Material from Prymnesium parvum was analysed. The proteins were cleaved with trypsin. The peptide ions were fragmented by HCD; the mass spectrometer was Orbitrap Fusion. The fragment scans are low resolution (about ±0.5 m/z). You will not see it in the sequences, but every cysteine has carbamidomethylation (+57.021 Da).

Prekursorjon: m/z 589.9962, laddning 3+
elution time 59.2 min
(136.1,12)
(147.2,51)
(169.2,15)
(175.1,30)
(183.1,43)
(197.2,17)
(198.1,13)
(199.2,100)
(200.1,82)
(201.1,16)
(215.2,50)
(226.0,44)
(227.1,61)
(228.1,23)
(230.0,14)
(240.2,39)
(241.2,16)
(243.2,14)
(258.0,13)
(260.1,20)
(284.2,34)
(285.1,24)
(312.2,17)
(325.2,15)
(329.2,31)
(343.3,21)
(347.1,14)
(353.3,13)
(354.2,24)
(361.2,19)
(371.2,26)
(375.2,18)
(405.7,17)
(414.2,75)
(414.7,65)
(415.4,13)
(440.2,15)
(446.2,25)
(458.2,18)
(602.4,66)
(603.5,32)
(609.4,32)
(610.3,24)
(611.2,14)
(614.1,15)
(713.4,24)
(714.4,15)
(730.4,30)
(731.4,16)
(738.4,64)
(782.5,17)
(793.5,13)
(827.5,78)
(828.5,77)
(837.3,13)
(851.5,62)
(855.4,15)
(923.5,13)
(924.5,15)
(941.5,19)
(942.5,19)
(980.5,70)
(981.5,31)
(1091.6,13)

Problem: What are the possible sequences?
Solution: {"ILEKPADSSPQGAITLK": "99%"}

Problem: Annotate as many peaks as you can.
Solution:
| m/z | ion |
|---|---|
| 199.2 | a2 |
| 827.5 | y8 |
| 414.2 | y8++ |
| 602.4 | y6 |
| 227.1 | b2 |
| 147.2 | y1 |
| 603.5 | y6 isotope |
| 730.4 | y7 |
| 713.4 | y7-NH3 |
| 260.1 | y2 |
| 941.5 | b9 |
| 361.2 | y3 |
| 731.4 | y7 isotope |
| 923.5 | b9-H2O |

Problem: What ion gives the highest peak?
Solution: Peak m/z 199.2 -> a2: the first 2 residues (IL), charge 1+, minus CO.